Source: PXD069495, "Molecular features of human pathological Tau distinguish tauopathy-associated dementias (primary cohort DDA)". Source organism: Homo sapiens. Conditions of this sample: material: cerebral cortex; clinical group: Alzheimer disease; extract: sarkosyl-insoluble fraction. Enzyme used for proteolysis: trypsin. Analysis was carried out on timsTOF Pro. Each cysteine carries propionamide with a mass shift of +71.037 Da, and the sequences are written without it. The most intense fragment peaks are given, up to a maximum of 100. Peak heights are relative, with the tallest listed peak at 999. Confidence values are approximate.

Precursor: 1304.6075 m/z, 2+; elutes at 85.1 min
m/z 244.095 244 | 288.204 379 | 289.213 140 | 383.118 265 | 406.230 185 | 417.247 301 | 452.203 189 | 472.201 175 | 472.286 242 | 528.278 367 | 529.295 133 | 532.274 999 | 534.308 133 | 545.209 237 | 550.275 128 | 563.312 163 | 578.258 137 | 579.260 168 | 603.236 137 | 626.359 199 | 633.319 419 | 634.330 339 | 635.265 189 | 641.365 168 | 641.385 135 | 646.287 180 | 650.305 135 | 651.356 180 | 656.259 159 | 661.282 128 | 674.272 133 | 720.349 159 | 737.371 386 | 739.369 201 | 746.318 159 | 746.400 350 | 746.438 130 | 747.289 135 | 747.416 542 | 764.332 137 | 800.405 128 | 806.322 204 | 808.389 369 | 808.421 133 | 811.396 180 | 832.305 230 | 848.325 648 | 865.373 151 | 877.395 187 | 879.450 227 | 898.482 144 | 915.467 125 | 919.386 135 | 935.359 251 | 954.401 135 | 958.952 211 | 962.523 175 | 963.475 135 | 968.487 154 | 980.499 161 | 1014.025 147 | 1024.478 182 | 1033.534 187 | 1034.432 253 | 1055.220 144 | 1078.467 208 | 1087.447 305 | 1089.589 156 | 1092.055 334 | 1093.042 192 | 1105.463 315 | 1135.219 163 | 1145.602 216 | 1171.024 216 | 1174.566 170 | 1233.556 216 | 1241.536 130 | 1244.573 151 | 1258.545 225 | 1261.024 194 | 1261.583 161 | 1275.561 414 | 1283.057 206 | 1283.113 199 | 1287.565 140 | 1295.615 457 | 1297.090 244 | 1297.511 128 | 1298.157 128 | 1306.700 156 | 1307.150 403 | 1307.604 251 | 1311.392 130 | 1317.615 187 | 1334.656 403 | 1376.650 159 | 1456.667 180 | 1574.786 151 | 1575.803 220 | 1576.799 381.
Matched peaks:
m/z 532.274: y4
m/z 633.319: y5
m/z 746.400: y6
m/z 1145.602: y10
m/z 1574.786: y15
m/z 472.201: b4
m/z 603.236: b5
m/z 674.272: b6
m/z 848.325: b7
m/z 935.359: b8
m/z 1034.432: b9
m/z 1105.463: b10
m/z 1275.561: b12
m/z 656.259: b6-H2O
m/z 1087.447: b10-H2O
m/z 1258.545: b12-NH3
m/z 646.287: a6
m/z 1295.615: precursor-H2O^2+
m/z 1575.803: y15 isotope
m/z 1576.799: y15 2nd isotope
ID: LNEDMACSVAGITSDANVLTNELR[Deamidated] 0.70; LNEDMACSVAGITSDANVLTN[Deamidated]ELR 0.25
Positional isomers that this scan does not fully resolve.
Protein match: Proteasome subunit alpha type-4 (PSMA4, P25789)
Position in protein: 68-91
Precursor neutral mass: 2607.200 Da